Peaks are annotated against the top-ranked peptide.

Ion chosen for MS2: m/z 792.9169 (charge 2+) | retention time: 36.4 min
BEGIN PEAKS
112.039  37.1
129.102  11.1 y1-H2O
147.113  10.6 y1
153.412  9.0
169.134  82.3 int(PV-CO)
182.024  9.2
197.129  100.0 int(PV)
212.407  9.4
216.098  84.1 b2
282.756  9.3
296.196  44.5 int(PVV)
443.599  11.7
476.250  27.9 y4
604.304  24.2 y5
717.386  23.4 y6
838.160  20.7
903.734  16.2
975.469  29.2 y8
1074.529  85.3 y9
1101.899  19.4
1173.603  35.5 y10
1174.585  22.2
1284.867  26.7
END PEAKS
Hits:
1. TNPVVVEEIQSNQK	very strong
Modifications: none | Monoisotopic mass: 1583.8155 Da | Intensity explained: 75% | Cleavages seen: 8 of 13 | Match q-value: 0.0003 | Protein match: Flagellar biosynthesis protein FlhA (flhA, S5ZZE3) | Position in protein: 516-529

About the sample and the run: Experimental condition: organism: Treponema pedis; material: cell pellet. Digestion: trypsin. Instrument | Q Exactive.